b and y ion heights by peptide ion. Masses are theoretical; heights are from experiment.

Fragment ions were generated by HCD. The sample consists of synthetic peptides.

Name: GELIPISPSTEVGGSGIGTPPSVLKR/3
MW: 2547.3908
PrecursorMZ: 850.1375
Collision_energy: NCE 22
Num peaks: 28
175.119 4 y1
187.071 28 b2
300.155 480 b3
303.214 1 y2
398.756 5 y7++
413.239 257 b4
416.298 1 y3
449.279 1 y8++
477.790 2 y9++
510.292 7 b5
623.376 9 b6
663.380 2 y14++
699.451 1 y6
710.408 10 b7
777.436 1 y16++
796.504 11 y7
871.476 1 y18++
894.493 1 b9
897.552 2 y8
920.002 44 y19++
954.573 6 y9
963.518 43 y20++
1020.060 16 y21++
1068.587 999 y22++
1125.129 18 y23++
1181.671 5 y24++
1325.754 1 y14
1424.822 1 y15

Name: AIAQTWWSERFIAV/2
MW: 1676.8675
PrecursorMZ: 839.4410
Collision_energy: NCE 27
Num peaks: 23
118.086 52 y1
185.128 641 b2
189.123 256 y2
256.166 224 b3
302.207 68 y3
384.224 137 b4
485.272 246 b5
605.377 137 y5
615.307 754 b10++
671.351 144 b6
688.841 509 b11++
734.420 130 y6
745.383 130 b12++
821.452 578 y7
857.430 71 b7
1007.531 999 y8
1193.610 668 y9
1229.606 153 b10
1294.658 445 y10
1376.675 344 b11
1422.716 120 y11
1489.759 129 b12
1493.754 156 y12

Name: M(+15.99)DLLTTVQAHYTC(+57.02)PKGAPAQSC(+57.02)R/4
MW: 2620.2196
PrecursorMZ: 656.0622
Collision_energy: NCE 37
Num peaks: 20
175.119 290 y1
263.070 580 b2
376.154 564 b3
536.272 176 y10++
550.240 181 y4
616.287 128 y11++
621.277 248 y5
711.670 164 y19+++
718.330 999 y6
748.343 224 y13++
789.367 175 y7
816.872 307 y14++
846.389 562 y8
852.391 330 y15++
916.420 170 y16++
916.937 177 b16++
965.954 114 y17++
1071.536 334 y10
1332.615 205 y12
1495.678 122 y13

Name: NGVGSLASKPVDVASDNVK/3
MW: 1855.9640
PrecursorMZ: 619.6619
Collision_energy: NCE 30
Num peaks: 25
147.113 188 y1
172.072 637 b2
246.181 41 y2
271.140 606 b3
328.162 46 b4
360.224 63 y3
475.251 52 y4
522.272 164 y10++
562.283 162 y5
563.299 79 b12++
586.320 107 y11++
599.315 28 b7
629.836 115 y12++
633.320 217 y6
665.354 205 y13++
721.896 193 y14++
732.389 108 y7
765.412 172 y15++
793.923 999 y16++
843.457 140 y17++
847.416 112 y8
871.968 53 y18++
946.484 56 y9
1043.537 531 y10
1171.632 42 y11

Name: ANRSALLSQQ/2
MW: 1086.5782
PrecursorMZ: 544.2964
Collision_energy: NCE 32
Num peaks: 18
147.076 733 y1
186.087 6 b2
275.135 98 y2
307.174 16 b6++
342.188 64 b3
362.167 141 y3
363.716 35 b7++
407.233 36 b8++
429.220 36 b4
471.262 9 b9++
475.251 34 y4
500.258 123 b5
588.335 5 y5
613.342 686 b6
726.426 999 b7
813.458 405 b8
902.505 7 y8
941.516 476 b9

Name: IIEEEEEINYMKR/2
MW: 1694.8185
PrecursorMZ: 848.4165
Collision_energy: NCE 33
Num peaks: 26
175.119 315 y1
227.175 688 b2
303.214 132 y2
356.218 221 b3
412.726 22 y6++
434.254 195 y3
477.247 23 y7++
485.261 117 b4
541.769 29 y8++
597.318 205 y4
606.290 85 y9++
614.303 59 b5
670.811 151 y10++
711.361 546 y5
735.332 341 y11++
743.346 41 b6
791.875 196 y12++
824.445 515 y6
872.388 64 b7
953.487 503 y7
1082.530 607 y8
1211.573 545 y9
1262.579 19 b10
1340.615 488 y10
1469.658 999 y11
1582.742 49 y12

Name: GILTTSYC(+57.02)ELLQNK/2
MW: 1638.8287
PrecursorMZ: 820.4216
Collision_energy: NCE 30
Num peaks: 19
147.113 350 y1
171.113 664 b2
261.156 611 y2
284.197 600 b3
385.245 311 b4
389.214 473 y3
502.298 663 y4
534.263 120 y8++
573.324 42 b6
615.382 274 y5
628.303 96 y10++
735.369 56 y12++
744.425 275 y6
904.456 604 y7
1067.519 607 y8
1154.551 999 y9
1255.599 893 y10
1356.646 770 y11
1469.730 176 y12

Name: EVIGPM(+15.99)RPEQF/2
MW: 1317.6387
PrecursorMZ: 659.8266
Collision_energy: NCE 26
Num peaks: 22
166.086 44 y1
229.118 485 b2
294.145 51 y2
342.202 106 b3
399.224 45 b4
423.187 4 y3
460.718 245 y7++
489.229 475 y8++
513.258 5 b9++
520.240 79 y4
545.771 999 y9++
577.287 56 b10++
595.305 25 y10++
643.312 10 b6
676.341 69 y5
799.413 46 b7
823.377 26 y6
920.429 301 y7
977.451 851 y8
1025.508 49 b9
1090.535 205 y9
1153.567 14 b10

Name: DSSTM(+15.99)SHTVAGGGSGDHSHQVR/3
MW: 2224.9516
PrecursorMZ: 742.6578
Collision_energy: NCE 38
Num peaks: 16
175.119 528 y1
203.066 150 b2
274.187 122 y2
382.202 516 y6++
402.246 372 y3
539.305 701 y4
568.763 112 y11++
597.274 501 y12++
626.337 999 y5
632.792 504 y13++
682.327 149 y14++
732.851 142 y15++
763.396 893 y6
801.380 127 y16++
1193.541 313 y12
1264.578 433 y13

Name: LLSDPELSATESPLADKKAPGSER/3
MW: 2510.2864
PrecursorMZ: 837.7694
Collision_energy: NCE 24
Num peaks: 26
175.119 32 y1
227.175 370 b2
314.207 66 b3
429.234 254 b4
436.751 53 y8++
526.287 17 b5
545.268 55 y5
616.305 43 y6
634.852 41 y12++
655.330 51 b6
678.367 61 y13++
742.889 55 y14++
744.400 26 y7
768.414 77 b7
793.413 169 y15++
828.931 248 y16++
855.446 30 b8
872.447 467 y17++
926.483 11 b9
928.989 184 y18++
993.511 92 y19++
1042.037 999 y20++
1099.550 146 y21++
1143.066 751 y22++
1199.608 28 y23++
1268.696 12 y12

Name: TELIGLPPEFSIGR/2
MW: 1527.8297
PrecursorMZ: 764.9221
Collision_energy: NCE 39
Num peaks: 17
175.119 60 y1
231.098 694 b2
232.140 29 y2
344.182 189 b3
345.224 28 y3
403.214 34 y7++
432.257 39 y4
451.740 85 y8++
514.287 37 b5
579.325 169 y5
708.367 50 y6
805.420 136 y7
902.473 999 y8
1015.557 53 y9
1072.579 390 y10
1185.663 102 y11
1298.747 28 y12

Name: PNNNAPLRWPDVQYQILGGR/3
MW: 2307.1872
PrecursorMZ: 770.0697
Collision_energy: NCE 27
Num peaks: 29
175.119 93 y1
212.103 454 b2
289.162 113 y3
326.146 147 b3
402.246 204 y4
403.730 41 y7++
439.236 87 b8++
440.189 158 b4
511.226 264 b5
515.330 158 y5
532.275 81 b9++
623.333 127 y11++
638.315 186 b11++
643.389 227 y6
687.849 70 b12++
716.373 42 y12++
721.363 53 b7
751.879 129 b13++
794.423 137 y13++
806.452 340 y7
877.464 96 b8
897.440 83 b15++
899.492 999 y15++
935.010 301 y16++
992.032 259 y17++
1033.579 177 y9
1049.053 542 y18++
1106.074 245 y19++
1245.659 114 y11

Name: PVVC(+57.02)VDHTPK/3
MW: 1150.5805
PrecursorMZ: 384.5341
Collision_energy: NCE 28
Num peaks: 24
147.113 154 y1
197.128 403 b2
241.640 187 y4++
244.166 337 y2
296.197 118 b3
299.153 39 y5++
345.213 185 y3
348.687 19 y6++
404.195 150 b7++
428.703 590 y7++
454.718 164 b8++
456.228 254 b4
478.237 999 y8++
482.272 164 y4
503.245 57 b9++
527.771 458 y9++
555.296 37 b5
597.299 215 y5
670.323 78 b6
696.367 264 y6
807.382 24 b7
856.398 394 y7
908.429 27 b8
955.467 29 y8

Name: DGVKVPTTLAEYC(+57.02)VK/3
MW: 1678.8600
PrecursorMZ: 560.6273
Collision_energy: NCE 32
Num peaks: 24
136.075 98 imm Y
147.113 106 y1
173.056 30 b2
246.181 88 y2
272.124 50 b3
298.674 12 b6++
385.181 32 y6++
399.721 14 b8++
400.219 68 b4
406.212 190 y3
441.723 14 y7++
491.782 15 b10++
499.287 353 b5
569.275 422 y4
596.340 18 b6
697.388 89 b7
698.318 501 y5
754.413 34 y13++
769.355 999 y6
798.436 472 b8
882.439 163 y7
911.520 65 b9
983.487 52 y8
1181.587 18 y10